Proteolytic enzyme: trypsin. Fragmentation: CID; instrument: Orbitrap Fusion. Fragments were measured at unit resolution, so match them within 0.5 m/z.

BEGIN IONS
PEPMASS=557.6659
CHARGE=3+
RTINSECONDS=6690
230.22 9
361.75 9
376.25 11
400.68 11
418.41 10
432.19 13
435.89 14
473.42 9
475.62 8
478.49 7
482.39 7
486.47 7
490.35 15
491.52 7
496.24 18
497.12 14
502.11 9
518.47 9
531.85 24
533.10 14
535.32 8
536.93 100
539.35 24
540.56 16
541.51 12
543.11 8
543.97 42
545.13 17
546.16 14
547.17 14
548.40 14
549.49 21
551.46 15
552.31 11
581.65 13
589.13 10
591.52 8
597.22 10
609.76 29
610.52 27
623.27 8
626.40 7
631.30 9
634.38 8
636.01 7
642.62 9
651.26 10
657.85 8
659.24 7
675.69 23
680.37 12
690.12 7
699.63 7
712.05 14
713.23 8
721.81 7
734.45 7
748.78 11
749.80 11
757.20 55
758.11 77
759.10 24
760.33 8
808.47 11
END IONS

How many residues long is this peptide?
10 residues.

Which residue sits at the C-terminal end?
Arginine, R.

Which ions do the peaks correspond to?
ion	m/z
b5(2+)	531.85
y9(2+)	543.11
b6(2+)	581.65
b8(2+)	675.69
y6	680.37
y7	808.47

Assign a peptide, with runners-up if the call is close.
- (+229.16)-K(+229.16)YLQAVGMFR (99%)